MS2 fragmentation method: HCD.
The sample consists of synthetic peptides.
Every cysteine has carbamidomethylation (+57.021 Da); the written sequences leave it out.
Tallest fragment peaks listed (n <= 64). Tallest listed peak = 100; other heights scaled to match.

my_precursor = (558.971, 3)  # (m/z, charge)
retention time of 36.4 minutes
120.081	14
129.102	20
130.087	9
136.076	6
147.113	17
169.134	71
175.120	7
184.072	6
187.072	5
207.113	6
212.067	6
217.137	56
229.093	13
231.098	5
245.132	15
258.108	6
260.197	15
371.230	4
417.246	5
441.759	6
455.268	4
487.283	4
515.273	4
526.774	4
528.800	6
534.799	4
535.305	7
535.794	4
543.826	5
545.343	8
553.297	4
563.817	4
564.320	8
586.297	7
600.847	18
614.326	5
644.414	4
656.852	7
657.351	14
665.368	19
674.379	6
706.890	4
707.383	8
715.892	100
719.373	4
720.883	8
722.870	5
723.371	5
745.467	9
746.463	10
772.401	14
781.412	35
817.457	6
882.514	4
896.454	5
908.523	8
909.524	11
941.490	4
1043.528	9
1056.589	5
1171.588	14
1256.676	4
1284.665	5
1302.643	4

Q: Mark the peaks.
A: F immonium = 120.08, y1-H2O = 129.10, y1-NH3 = 130.09, y1 = 147.11, a2 = 217.14, internal TE = 231.10, b2 = 245.13, y2 = 260.20, y3-NH3 = 371.23, y8++ = 487.28, y9++ = 543.83, precursor-NH3+++ = 553.30, y10++ = 600.85, y11-NH3++ = 656.85, y11++ = 665.37, y12-H2O++ = 706.89, y12-NH3++ = 707.38, y12++ = 715.89, y13-H2O++ = 772.40, y13++ = 781.41, y7 = 817.46

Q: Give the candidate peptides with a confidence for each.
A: LMTENIRPNAFQIK 99%

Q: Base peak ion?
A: The ion observed at m/z 715.892 is y12++. It represents the last 12 residues (TENIRPNAFQIK), charge 2+.

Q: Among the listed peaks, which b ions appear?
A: b2.